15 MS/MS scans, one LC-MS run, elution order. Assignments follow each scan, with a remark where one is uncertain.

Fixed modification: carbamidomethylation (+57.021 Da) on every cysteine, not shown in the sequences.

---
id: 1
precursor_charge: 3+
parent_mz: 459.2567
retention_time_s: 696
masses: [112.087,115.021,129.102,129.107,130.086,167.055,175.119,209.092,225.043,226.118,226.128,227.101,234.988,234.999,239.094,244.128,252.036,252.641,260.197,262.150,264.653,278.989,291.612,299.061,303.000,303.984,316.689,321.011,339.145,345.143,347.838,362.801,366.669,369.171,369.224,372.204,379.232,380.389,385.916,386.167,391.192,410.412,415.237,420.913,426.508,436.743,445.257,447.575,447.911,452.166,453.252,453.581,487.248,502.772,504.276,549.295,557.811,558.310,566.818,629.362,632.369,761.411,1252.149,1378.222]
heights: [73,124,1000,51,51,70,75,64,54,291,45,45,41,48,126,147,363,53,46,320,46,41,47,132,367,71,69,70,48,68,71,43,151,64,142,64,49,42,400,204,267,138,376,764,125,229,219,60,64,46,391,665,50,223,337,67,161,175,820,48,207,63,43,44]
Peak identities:
  175.119 y1
  262.150 y2
  391.192 y3
  504.276 y4
  252.641 y4^2
  632.369 y5
  316.689 y5^2
  761.411 y6
  445.257 y7^2
  502.772 y8^2
  566.818 y9^2
  420.913 y10^3
  244.128 b2
  487.248 b4
  436.743 b7^2
  557.811 b9^2
  372.204 y6-H2O^2
  558.310 y9-NH3^2
  226.118 b2-H2O
  227.101 b2-NH3
  549.295 b9-NH3^2
  453.252 p-H2O^3
  453.581 p-NH3^3
  112.087 imm(R-NH3)
Suggested sequence: DKKDKEKLESR
ID confidence: 99%

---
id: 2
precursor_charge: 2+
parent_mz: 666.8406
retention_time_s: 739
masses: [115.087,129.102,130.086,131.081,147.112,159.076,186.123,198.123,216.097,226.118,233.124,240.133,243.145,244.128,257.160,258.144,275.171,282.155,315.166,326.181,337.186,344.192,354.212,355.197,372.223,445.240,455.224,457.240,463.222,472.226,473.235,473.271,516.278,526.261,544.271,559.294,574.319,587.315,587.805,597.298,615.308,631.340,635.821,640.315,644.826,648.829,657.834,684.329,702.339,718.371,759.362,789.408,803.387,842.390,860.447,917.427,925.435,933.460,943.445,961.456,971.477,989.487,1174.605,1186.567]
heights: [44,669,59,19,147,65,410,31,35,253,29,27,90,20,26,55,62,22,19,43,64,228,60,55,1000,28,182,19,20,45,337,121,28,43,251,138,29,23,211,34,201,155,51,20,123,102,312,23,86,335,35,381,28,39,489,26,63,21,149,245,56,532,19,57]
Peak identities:
  147.112 y1
  275.171 y2
  372.223 y3
  473.271 y4
  574.319 y5
  631.340 y6
  718.371 y7
  789.408 y8
  860.447 y9
  989.487 y10
  559.294 y11^2
  1174.605 y12
  587.805 y12^2
  159.076 b2
  216.097 b3
  344.192 b4
  473.235 b5
  544.271 b6
  615.308 b7
  702.339 b8
  759.362 b9
  961.456 b11
  1186.567 b13
  129.102 y1-H2O
  130.086 y1-NH3
  257.160 y2-H2O
  258.144 y2-NH3
  354.212 y3-H2O
  355.197 y3-NH3
  971.477 y10-H2O
  326.181 b4-H2O
  455.224 b5-H2O
  526.261 b6-H2O
  597.298 b7-H2O
  684.329 b8-H2O
  842.390 b10-H2O
  943.445 b11-H2O
  472.226 b11-H2O^2
  131.081 a2
  445.240 a5
  516.278 a6
  587.315 a7
  933.460 a11
  657.834 p-H2O^2
  186.123 int(GK)
  198.123 int(PQ-CO)
  226.118 int(PQ)
  243.145 int(GGK)
  315.166 int(GKE)
Suggested sequence: TGGKEAASGTTPQK
ID confidence: 99%

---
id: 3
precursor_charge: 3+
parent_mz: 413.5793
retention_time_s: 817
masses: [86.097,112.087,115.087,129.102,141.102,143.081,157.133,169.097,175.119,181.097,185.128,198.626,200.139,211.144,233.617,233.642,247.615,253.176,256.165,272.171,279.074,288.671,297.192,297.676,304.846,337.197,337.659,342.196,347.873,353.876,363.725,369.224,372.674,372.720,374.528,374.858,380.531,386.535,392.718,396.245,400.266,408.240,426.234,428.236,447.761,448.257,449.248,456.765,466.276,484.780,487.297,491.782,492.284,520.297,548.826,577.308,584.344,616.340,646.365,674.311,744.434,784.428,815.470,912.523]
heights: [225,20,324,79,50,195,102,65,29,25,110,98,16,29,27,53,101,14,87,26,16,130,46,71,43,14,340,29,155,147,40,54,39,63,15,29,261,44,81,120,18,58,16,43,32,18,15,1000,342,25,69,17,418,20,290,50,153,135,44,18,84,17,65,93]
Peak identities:
  400.266 y3
  487.297 y4
  616.340 y5
  744.434 y6
  372.720 y6^2
  815.470 y7
  408.240 y7^2
  912.523 y8
  456.765 y8^2
  492.284 y9^2
  548.826 y10^2
  584.344 y11^2
  143.081 b2
  256.165 b3
  129.102 y1-H2O
  447.761 y8-H2O^2
  448.257 y8-NH3^2
  115.087 a2
  141.102 int(AP-CO)
  157.133 int(AL-CO)
  169.097 int(AP)
  185.128 int(AL)
  200.139 int(AK)
  297.192 int(PAK)
  426.234 int(PAKE)
  86.097 imm(L/I)
  112.087 imm(R-NH3)
Suggested sequence: AALAPAKESPRK
ID confidence: 99%

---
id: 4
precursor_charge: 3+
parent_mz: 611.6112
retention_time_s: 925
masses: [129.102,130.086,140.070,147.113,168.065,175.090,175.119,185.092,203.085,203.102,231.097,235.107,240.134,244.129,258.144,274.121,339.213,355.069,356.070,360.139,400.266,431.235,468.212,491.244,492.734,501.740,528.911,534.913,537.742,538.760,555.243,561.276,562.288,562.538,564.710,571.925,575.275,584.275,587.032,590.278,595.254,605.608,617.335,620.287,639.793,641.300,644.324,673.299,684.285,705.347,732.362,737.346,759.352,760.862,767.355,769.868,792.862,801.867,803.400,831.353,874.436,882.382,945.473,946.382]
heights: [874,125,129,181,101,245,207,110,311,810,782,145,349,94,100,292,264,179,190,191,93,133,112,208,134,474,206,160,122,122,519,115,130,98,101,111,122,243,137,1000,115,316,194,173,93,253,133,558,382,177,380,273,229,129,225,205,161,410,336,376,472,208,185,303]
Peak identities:
  147.113 y1
  468.212 y4
  555.243 y5
  684.285 y6
  831.353 y7
  946.382 y8
  537.742 y9^2
  595.254 y10^2
  673.299 y12^2
  737.346 y13^2
  801.867 y14^2
  534.913 y14^3
  231.097 b2
  360.139 b3
  644.324 b6
  759.352 b7
  501.740 b9^2
  575.275 b10^2
  639.793 b11^2
  129.102 y1-H2O
  130.086 y1-NH3
  491.244 y5-CH4SO
  620.287 y6-CH4SO
  767.355 y7-CH4SO
  882.382 y8-CH4SO
  641.300 y12-CH4SO^2
  705.347 y13-CH4SO^2
  769.868 y14-CH4SO^2
  792.862 y14-H2O^2
  492.734 b9-H2O^2
  203.102 a2
  590.278 p-CH4SO^3
  605.608 p-H2O^3
  240.134 int(EK-H2O)
  244.129 int(DK)
  258.144 int(EK)
Suggested sequence: TEEKGVDKDFESSSM(ox)K
ID confidence: 99%

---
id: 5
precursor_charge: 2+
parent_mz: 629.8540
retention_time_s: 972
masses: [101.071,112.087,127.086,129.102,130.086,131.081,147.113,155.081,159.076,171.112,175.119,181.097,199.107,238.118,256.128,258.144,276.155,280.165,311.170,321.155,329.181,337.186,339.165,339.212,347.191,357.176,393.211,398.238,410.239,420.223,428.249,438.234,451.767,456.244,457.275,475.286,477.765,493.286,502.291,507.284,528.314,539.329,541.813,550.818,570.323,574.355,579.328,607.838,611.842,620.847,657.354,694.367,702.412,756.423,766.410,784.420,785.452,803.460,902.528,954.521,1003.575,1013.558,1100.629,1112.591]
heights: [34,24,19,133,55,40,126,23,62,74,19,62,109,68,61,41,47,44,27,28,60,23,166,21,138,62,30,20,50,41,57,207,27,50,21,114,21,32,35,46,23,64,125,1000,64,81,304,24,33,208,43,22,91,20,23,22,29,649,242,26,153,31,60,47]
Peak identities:
  147.113 y1
  276.155 y2
  347.191 y3
  475.286 y4
  574.355 y5
  702.412 y6
  803.460 y7
  902.528 y8
  451.767 y8^2
  1003.575 y9
  502.291 y9^2
  1100.629 y10
  550.818 y10^2
  579.328 y11^2
  159.076 b2
  256.128 b3
  357.176 b4
  456.244 b5
  784.420 b8
  1112.591 b11
  129.102 y1-H2O
  130.086 y1-NH3
  258.144 y2-H2O
  329.181 y3-H2O
  457.275 y4-H2O
  785.452 y7-H2O
  493.286 y9-H2O^2
  541.813 y10-H2O^2
  570.323 y11-H2O^2
  238.118 b3-H2O
  339.165 b4-H2O
  438.234 b5-H2O
  766.410 b8-H2O
  131.081 a2
  428.249 a5
  756.423 a8
  620.847 p-H2O^2
  127.086 int(GP-CO)
  155.081 int(GP)
  171.112 int(PT-CO)
  181.097 int(PT-H2O)
  199.107 int(PT)
  101.071 imm(Q)
Suggested sequence: TGPTVTQVKAEK
ID confidence: 99%

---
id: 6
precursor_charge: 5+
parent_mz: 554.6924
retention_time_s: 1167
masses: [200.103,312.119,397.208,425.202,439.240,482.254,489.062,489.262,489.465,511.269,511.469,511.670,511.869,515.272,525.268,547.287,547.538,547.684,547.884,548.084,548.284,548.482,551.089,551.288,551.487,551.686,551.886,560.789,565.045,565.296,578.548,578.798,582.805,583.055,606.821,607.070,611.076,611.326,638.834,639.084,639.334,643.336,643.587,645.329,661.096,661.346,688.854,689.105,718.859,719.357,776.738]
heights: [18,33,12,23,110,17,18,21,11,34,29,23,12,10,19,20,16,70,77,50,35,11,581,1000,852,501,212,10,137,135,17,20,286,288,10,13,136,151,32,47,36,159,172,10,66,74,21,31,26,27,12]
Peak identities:
  439.240 y10^3
  482.254 y11^3
  525.268 y12^3
  776.738 y19^3
  489.062 y20^5
  200.103 b2
  312.119 b3-NH3
  425.202 b4-NH3
  718.859 b13-H2O^2
  719.357 b13-NH3^2
  551.089 p-H2O^5
  551.288 p-NH3^5
  489.262 y20^5+i
  489.465 y20^5+2i
  551.487 p-NH3^5+i
  551.686 p-NH3^5+2i
  551.886 p-NH3^5+3i
Suggested sequence: QAELAAQKAREEEERAKREELER
ID confidence: 60%

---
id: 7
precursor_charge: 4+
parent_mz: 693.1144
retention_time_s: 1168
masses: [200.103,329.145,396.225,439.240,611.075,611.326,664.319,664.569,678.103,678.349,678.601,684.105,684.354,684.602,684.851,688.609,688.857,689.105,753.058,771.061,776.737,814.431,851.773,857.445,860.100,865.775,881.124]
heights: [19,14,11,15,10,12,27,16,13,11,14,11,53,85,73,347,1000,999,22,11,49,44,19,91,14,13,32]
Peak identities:
  396.225 y9^3
  439.240 y10^3
  753.058 y18^3
  776.737 y19^3
  814.431 y20^3
  611.075 y20^4
  857.445 y21^3
  881.124 y22^3
  200.103 b2
  329.145 b3
  865.775 b22^3
  688.609 p-H2O^4
  688.857 p-NH3^4
  611.326 y20^4+i
  689.105 p-NH3^4+i
Suggested sequence: QAELAAQKAREEEERAKREELER
ID confidence: 90%

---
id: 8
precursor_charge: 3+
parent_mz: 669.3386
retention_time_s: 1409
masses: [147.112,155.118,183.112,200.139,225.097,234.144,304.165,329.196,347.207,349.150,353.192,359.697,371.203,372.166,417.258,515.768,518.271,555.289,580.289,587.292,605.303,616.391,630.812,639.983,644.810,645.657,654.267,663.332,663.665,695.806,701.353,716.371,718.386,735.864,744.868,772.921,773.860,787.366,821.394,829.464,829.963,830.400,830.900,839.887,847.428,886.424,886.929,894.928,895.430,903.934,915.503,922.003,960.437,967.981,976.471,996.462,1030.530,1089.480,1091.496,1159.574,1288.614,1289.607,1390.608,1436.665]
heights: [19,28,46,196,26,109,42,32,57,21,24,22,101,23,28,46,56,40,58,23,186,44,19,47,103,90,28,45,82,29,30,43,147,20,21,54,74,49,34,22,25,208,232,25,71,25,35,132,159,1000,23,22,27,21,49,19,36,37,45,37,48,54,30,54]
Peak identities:
  147.112 y1
  234.144 y2
  371.203 y3
  518.271 y4
  605.303 y5
  718.386 y6
  359.697 y6^2
  847.428 y7
  976.471 y8
  1091.496 y9
  1390.608 y12
  695.806 y12^2
  773.860 y13^2
  830.400 y14^2
  903.934 y15^2
  967.981 y16^2
  645.657 y16^3
  200.139 b2
  347.207 b3
  616.391 b5
  915.503 b8
  1030.530 b9
  515.768 b9^2
  1159.574 b10
  580.289 b10^2
  1288.614 b11
  644.810 b11^2
  701.353 b12^2
  744.868 b13^2
  886.929 b15^2
  353.192 y3-H2O
  587.292 y5-H2O
  821.394 y14-H2O^2
  894.928 y15-H2O^2
  183.112 b2-NH3
  329.196 b3-H2O
  735.864 b13-H2O^2
  663.332 p-H2O^3
  663.665 p-NH3^3
  225.097 int(HS)
  372.166 int(SFH)
  417.258 int(FLR)
  830.900 y14^2+i
  895.430 y15-H2O^2+i
  1289.607 b11+i
Suggested sequence: AKFLRPSDDEELSFHSK
ID confidence: 99%

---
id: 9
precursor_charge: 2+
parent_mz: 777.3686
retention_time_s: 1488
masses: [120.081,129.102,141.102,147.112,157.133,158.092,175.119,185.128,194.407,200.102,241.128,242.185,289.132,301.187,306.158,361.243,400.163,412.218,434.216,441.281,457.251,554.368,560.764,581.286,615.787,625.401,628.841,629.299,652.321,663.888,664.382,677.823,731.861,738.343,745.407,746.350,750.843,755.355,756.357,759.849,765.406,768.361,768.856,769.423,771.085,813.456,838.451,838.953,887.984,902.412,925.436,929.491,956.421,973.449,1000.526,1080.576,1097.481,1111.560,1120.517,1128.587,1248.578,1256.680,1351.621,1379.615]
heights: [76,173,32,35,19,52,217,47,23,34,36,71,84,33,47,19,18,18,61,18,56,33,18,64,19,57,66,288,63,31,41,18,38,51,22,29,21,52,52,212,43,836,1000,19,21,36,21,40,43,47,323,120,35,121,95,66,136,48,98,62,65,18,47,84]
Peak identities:
  175.119 y1
  306.158 y2
  434.216 y3
  581.286 y4
  652.321 y5
  765.406 y6
  925.436 y7
  1097.481 y9
  677.823 y11^2
  200.102 b2
  457.251 b4
  629.299 b6
  902.412 b8
  973.449 b9
  1120.517 b10
  560.764 b10^2
  1248.578 b11
  1379.615 b12
  158.092 y1-NH3
  289.132 y2-NH3
  956.421 b9-NH3
  615.787 b11-H2O^2
  1351.621 a12
  768.361 p-H2O^2
  768.856 p-NH3^2
  157.133 int(LA-CO)
  185.128 int(LA)
  120.081 imm(F)
Suggested sequence: QATRGDCLAFQMR
ID confidence: 99%

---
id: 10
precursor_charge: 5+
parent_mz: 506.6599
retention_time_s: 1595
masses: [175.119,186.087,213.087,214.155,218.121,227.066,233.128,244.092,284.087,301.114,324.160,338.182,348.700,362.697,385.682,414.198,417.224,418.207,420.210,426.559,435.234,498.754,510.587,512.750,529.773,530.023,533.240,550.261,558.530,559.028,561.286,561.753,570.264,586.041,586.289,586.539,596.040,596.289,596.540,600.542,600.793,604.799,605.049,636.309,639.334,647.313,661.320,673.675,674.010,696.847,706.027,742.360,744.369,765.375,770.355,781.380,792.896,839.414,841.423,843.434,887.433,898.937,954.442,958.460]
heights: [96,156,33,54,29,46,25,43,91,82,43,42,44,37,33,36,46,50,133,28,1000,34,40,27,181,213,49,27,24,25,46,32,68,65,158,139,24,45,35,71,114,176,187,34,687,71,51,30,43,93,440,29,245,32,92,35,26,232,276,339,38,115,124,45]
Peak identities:
  175.119 y1
  338.182 y2
  435.234 y3
  218.121 y3^2
  550.261 y4
  647.313 y5
  324.160 y5^2
  639.334 y10^2
  426.559 y10^3
  696.847 y11^2
  765.375 y12^2
  510.587 y12^3
  673.675 y16^3
  706.027 y17^3
  744.369 y18^3
  414.198 b4
  418.207 b11^3
  417.224 y3-H2O
  843.434 y7-H2O
  841.423 y14-H2O^2
  186.087 int(GQ)
  213.087 int(DP)
  244.092 int(QD)
  301.114 int(GQD)
  674.010 y16^3+i
Suggested sequence: LGQDPYRLGHDPYRLTPDPYR
ID confidence: 99%

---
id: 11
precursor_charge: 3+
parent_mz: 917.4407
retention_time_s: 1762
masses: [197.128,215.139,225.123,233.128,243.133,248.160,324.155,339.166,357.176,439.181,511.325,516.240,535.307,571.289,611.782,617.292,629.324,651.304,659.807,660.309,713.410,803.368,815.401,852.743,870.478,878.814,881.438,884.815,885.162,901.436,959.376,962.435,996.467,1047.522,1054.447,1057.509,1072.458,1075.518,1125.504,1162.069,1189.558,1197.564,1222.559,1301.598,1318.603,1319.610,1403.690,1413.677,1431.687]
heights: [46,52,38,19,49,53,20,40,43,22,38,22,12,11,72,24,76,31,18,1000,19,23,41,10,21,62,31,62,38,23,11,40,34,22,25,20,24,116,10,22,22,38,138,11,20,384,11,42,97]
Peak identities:
  248.160 y2
  535.307 y5
  881.438 y8
  996.467 y9
  1125.504 y10
  1222.559 y11
  611.782 y11^2
  1319.610 y12
  660.309 y12^2
  1197.564 y22^2
  243.133 b2
  357.176 b3
  617.292 b5
  803.368 b6
  1318.603 b12
  659.807 b12^2
  1431.687 b13
  225.123 b2-H2O
  339.166 b3-H2O
  1413.677 b13-H2O
  215.139 a2
  1403.690 a13
  324.155 int(PPE)
  439.181 int(PPED)
Suggested sequence: ELNPYWKDGGTGLPPEDCSVSSITK
ID confidence: 99%

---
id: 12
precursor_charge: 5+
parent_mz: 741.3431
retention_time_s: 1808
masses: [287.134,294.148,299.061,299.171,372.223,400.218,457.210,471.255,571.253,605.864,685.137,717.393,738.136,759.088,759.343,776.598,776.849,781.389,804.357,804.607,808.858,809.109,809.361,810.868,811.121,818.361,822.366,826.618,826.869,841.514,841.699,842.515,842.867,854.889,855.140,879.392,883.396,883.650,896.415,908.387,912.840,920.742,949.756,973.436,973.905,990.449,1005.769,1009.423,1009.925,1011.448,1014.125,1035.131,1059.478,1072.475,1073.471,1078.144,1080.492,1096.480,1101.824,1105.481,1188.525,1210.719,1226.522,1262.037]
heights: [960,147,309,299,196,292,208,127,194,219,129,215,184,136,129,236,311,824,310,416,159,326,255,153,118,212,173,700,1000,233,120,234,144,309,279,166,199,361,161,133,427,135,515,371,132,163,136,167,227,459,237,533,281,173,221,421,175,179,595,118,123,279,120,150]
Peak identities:
  294.148 y2
  457.210 y3
  571.253 y4
  781.389 y6
  896.415 y7
  1059.478 y8
  1188.525 y9
  842.867 y14^2
  908.387 y15^2
  973.905 y16^2
  1009.423 y17^2
  1073.471 y18^2
  920.742 y23^3
  949.756 y24^3
  973.436 y25^3
  1011.448 y26^3
  1035.131 y27^3
  1078.144 y28^3
  1101.824 y29^3
  287.134 b3
  400.218 b4
  471.255 b5
  717.393 y6-CH4SO
  879.392 y7-NH3
  810.868 y14-CH4SO^2
  372.223 a4
  299.171 int(ANL)
  1009.925 y17^2+i
Suggested sequence: TANLAEANASEEDKIKAMMSQSGHEYDPINYM(ox)K
ID confidence: 99%

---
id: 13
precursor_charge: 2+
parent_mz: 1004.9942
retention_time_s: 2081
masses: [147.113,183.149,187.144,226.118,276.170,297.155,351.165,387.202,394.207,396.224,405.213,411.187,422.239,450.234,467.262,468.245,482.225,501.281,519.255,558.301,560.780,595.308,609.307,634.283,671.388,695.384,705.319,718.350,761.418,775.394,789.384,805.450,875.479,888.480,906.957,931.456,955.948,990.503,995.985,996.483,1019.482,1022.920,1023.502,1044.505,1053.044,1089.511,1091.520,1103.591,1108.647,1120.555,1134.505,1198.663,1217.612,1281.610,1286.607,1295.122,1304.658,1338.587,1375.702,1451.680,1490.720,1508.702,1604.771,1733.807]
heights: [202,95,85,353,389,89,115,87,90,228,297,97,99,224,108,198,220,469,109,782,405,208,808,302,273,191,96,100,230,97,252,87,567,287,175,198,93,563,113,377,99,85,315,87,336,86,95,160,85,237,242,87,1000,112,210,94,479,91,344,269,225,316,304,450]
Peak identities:
  147.113 y1
  501.281 y4
  558.301 y5
  671.388 y6
  875.479 y8
  990.503 y9
  1103.591 y10
  1304.658 y12
  1375.702 y13
  1490.720 y14
  1604.771 y15
  1733.807 y16
  931.456 y17^2
  276.170 b2
  405.213 b3
  519.255 b4
  634.283 b5
  705.319 b6
  1019.482 b9
  1134.505 b10
  1338.587 b12
  1451.680 b13
  1508.702 b14
  387.202 b3-H2O
  995.985 p-H2O^2
  996.483 p-NH3^2
Suggested sequence: FKENDASNIDGFLGPWAK
ID confidence: 99%

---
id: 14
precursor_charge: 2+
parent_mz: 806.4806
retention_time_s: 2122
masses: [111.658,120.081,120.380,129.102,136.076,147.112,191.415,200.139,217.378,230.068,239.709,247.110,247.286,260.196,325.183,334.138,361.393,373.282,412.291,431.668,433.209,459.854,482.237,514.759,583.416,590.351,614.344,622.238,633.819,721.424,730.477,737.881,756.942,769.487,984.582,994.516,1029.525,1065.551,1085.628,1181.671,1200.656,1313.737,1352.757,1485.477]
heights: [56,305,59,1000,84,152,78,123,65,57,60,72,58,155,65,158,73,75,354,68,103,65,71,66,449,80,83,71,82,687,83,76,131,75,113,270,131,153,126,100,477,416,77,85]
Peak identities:
  147.112 y1
  260.196 y2
  373.282 y3
  583.416 y5
  769.487 y6
  984.582 y8
  1085.628 y9
  1200.656 y10
  1313.737 y11
  721.424 y12^2
  756.942 y13^2
  412.291 b4
  1029.525 b9
  1352.757 b12
  129.102 y1-H2O
  200.139 int(AK)
Suggested sequence: VAKLDTSQWPLLLK
ID confidence: 99%

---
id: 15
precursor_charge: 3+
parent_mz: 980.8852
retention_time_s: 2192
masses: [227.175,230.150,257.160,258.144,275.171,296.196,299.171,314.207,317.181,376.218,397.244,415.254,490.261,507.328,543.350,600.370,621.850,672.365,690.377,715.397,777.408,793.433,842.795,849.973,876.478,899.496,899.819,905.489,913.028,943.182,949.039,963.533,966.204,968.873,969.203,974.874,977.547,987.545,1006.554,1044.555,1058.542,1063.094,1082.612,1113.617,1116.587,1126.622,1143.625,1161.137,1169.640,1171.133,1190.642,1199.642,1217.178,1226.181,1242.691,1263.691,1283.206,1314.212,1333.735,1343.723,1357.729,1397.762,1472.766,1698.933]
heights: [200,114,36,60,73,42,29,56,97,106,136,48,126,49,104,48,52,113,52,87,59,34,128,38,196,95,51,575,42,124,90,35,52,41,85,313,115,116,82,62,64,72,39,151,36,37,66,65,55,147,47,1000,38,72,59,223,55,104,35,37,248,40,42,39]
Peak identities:
  275.171 y2
  376.218 y3
  490.261 y4
  690.377 y6
  777.408 y7
  987.545 y9
  1116.587 y10
  1343.723 y12
  672.365 y12^2
  1472.766 y13
  793.433 y14^2
  1698.933 y15
  849.973 y15^2
  949.039 y17^2
  1006.554 y18^2
  1063.094 y19^2
  1113.617 y20^2
  1171.133 y21^2
  1199.642 y22^2
  1263.691 y23^2
  1314.212 y24^2
  876.478 y24^3
  1357.729 y25^2
  905.489 y25^3
  943.182 y26^3
  227.175 b2
  314.207 b3
  415.254 b4
  543.350 b5
  600.370 b6
  715.397 b7
  1044.555 b10
  1143.625 b11
  1242.691 b12
  621.850 b12^2
  913.028 b17^2
  977.547 b18^2
  1082.612 b20^2
  1169.640 b22^2
  1226.181 b23^2
  1283.206 b24^2
  1333.735 b25^2
  1397.762 b26^2
  257.160 y2-H2O
  258.144 y2-NH3
  1190.642 y22-H2O^2
  296.196 b3-H2O
  397.244 b4-H2O
  1161.137 b22-NH3^2
  1217.178 b23-H2O^2
  974.874 p-H2O^3
  230.150 int(TK)
  299.171 int(STK-H2O)
  317.181 int(STK)
Suggested sequence: LLSTKGDTLDVVLLEAREPLSSINTQK
ID confidence: 99%

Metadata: Organism(s): Homo sapiens. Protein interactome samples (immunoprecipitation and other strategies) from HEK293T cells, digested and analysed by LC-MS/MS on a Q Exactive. Sample details: strain: HEK293T; material: cells. The enzyme used for digestion was trypsin. Fragmentation type: HCD.